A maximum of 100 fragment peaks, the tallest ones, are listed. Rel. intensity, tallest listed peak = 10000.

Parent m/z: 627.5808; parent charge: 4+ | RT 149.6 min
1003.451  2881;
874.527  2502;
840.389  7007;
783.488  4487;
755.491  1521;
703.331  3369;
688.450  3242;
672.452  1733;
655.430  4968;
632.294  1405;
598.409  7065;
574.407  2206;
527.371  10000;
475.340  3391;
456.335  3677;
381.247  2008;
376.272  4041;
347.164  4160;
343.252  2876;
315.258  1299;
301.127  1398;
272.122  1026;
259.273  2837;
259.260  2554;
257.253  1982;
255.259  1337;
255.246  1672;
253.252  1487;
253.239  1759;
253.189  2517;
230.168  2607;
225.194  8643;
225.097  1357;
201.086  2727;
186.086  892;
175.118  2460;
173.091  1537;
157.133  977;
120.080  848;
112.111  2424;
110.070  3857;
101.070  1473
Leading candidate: [TMT6plex]-LLAAGQLAEALSHYHAAVDGDR - 99%
Theoretical neutral mass: 2506.3131 Da | Precursor mass error: -7.6 ppm | Intensity explained: 61% | Cleavages seen: 12 of 21 | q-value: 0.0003
Interpreted peaks: 101.070 = Imm-Q; 110.070 = Imm-H; 173.091 = internal AE-CO; 175.118 = y1; 186.086 = internal GQ; 201.086 = internal AE; 225.097 = internal SH; 230.168 = whole tag; 272.122 = internal AEA; 301.127 = internal HY; 315.258 = a1; 343.252 = b1; 347.164 = y3; 456.335 = b2; 527.371 = b3; 598.409 = b4; 632.294 = y6; 655.430 = b5; 703.331 = y7; 755.491 = a6; 783.488 = b6; 840.389 = y8; 1003.451 = y9

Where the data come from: Organism of origin: Mytilus galloprovincialis. The sample: material: oocytes; multiplexed conditions: seawater control, DMSO 1.5 M, ethylene glycol 1.5 M, each cryoprotectant with flash freezing or monitored slow freezing; fraction: 7. enzyme=trypsin. For these measurements the instrument was LTQ Orbitrap Elite.